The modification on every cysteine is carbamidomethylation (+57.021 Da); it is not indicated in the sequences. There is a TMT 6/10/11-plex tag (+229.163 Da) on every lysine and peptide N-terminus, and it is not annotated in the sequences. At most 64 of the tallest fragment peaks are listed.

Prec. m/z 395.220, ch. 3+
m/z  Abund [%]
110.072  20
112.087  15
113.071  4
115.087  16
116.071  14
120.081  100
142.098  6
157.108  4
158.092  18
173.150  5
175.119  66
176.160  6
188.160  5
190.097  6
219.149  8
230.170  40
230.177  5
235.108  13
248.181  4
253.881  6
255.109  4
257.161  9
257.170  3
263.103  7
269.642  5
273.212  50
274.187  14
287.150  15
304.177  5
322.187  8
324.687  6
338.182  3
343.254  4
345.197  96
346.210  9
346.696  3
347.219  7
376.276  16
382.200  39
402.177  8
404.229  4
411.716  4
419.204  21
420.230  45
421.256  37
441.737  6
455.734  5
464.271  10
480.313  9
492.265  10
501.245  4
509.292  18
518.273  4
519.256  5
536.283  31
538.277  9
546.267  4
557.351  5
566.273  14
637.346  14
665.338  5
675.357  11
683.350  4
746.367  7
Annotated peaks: 112.09 [imm. R-NH3], 120.08 [imm. F], 157.11 [y1-H2O], 158.09 [y1-NH3], 175.12 [y1], 230.17 [whole tag], 235.11 [int DF-CO], 257.16 [y2-NH3], 263.10 [int DF], 274.19 [y2], 304.18 [int FR], 324.69 [b3++], 338.18 [y5-NH3++], 345.20 [b1], 346.70 [y5++], 382.20 [b4++], 404.23 [y3-NH3], 411.72 [y6-NH3++], 419.20 [int FRD], 420.23 [y6++], 421.26 [y3], 455.73 [b5++], 464.27 [a2], 492.27 [b2], 518.27 [y4-H2O], 519.26 [y4-NH3], 536.28 [y4], 566.27 [int FRDF], 675.36 [y5-NH3], 746.37 [b4-NH3]
Likeliest peptide: DFRDFVR
How sure: 0.99
Close rivals: none
Chemical formula: C51[13C]4H83N14[15N]O14
Explained intensity: 67%
Bonds covered: 6 of 6
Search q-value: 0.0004
Observed mass: 1182.638 Da

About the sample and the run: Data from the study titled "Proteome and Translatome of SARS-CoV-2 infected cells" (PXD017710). The sample was obtained from Homo sapiens. Sample conditions: run type: fraction series; material: cells; fraction: 5. The sample was digested using trypsin. The mass spectrometer used was Q Exactive HF, with HCD as the fragmentation method.